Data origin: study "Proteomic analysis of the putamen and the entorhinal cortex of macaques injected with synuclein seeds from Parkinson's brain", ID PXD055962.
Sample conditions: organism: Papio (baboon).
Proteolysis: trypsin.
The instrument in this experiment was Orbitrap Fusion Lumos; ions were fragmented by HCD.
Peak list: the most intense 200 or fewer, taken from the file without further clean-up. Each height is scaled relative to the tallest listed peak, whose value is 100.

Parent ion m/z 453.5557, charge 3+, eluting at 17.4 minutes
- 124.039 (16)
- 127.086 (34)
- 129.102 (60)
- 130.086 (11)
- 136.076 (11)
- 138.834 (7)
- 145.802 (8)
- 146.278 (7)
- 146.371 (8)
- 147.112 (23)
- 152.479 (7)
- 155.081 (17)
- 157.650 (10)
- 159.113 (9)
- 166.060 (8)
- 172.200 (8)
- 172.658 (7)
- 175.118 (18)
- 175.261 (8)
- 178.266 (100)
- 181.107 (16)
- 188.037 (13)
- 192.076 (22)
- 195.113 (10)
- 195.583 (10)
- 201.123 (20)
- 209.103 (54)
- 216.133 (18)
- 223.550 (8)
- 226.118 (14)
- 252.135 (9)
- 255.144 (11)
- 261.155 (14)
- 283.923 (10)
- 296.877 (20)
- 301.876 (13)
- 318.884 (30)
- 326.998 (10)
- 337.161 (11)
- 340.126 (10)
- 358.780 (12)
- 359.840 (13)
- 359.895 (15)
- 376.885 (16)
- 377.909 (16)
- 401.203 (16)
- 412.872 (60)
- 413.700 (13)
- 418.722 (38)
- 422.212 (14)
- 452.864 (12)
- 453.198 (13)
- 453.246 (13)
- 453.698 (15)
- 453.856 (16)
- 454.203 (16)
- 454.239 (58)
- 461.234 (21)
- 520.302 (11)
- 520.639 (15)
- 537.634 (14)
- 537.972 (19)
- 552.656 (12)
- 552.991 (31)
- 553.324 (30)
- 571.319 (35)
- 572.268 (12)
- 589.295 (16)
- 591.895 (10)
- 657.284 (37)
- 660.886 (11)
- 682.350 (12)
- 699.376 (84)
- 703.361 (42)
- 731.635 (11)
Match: SKNPDDLQEANK [good, 90%]
Matched intensity: 14% | Bond coverage: 6 of 11 | Measured neutral mass: 1357.645 Da
Peak assignments:
  147.11 y(1)
  261.16 y(2)
  461.23 y(4)
  589.30 y(5)
  572.27 y(10) 2+
  216.13 b(2)
  657.28 b(6)
  129.10 y(1)-H2O
  130.09 y(1)-NH3